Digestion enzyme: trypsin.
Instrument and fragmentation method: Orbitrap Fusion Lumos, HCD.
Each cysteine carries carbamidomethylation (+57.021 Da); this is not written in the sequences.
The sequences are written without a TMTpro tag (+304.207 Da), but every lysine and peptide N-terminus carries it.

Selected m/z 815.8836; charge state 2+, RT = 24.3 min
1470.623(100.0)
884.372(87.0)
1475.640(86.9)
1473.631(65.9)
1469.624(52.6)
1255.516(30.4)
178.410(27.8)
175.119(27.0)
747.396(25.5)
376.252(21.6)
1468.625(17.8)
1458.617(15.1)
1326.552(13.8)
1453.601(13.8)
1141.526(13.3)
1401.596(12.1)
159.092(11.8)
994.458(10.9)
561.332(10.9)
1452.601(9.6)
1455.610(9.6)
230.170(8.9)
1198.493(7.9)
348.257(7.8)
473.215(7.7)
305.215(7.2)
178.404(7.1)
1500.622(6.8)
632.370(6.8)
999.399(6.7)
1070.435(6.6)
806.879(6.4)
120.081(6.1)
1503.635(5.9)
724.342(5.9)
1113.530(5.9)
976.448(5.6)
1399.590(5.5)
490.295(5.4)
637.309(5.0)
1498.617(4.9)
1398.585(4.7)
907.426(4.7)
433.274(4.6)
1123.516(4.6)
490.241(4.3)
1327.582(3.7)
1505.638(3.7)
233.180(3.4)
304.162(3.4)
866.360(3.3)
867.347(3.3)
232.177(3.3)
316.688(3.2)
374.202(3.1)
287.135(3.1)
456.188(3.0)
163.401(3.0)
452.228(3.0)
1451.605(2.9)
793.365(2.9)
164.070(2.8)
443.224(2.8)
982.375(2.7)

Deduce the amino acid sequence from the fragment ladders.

The precursor at m/z 815.8836, charge 2+, has a neutral mass of 1629.753 Da.

y ions, from the C-terminus, starting at water plus a proton (19.018):
y1 175.119: +156.101 = R
y2 304.162: +129.043 = E
y3 490.241: +186.079 = W
y4 637.309: +147.068 = F
y5 724.342: +87.033 = S
y6 884.372: +160.030 = C(+57.02)
y7 999.399: +115.027 = D
y8 1070.435: +71.036 = A
y? 1198.493: +128.058 = a mass that would fit Q, or A + G
y? 1255.516: +57.023 = G
The last y ion falls 375.24 short of MH+, which corresponds to A with the terminal +304.21

Stepping through the b ions from the N-terminus, beginning from a proton (1.007):
b1 376.252: +375.245 = A with the terminal +304.21
b2 433.274: +57.022 = G
b3 490.295: +57.021 = G
b4 561.332: +71.037 = A
b5 632.370: +71.038 = A
b6 747.396: +115.026 = D
b7 907.426: +160.030 = C(+57.02)
b8 994.458: +87.032 = S
b9 1141.526: +147.068 = F
Last b -> MH+ - H2O (whole peptide): 471.22 = a gap, left open

Peptide match AGGAADCSFWER; calc. mass 1629.753 Da.

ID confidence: 99%
Ions assigned: 120.081 = immonium F; 159.092 = immonium W; 175.119 = y1; 287.135 = y2-NH3; 304.162 = y2; 305.215 = cleaved tag; 348.257 = a1; 376.252 = b1; 433.274 = b2; 473.215 = y3-NH3; 490.241 = y3; 490.295 = b3; 561.332 = b4; 632.370 = b5; 637.309 = y4; 724.342 = y5; 747.396 = b6; 806.879 = p-H2O^2; 866.360 = y6-H2O; 867.347 = y6-NH3; 884.372 = y6; 907.426 = b7; 976.448 = b8-H2O; 982.375 = y7-NH3; 994.458 = b8; 999.399 = y7; 1070.435 = y8; 1113.530 = a9; 1123.516 = b9-H2O; 1141.526 = b9; 1198.493 = y10; 1255.516 = y11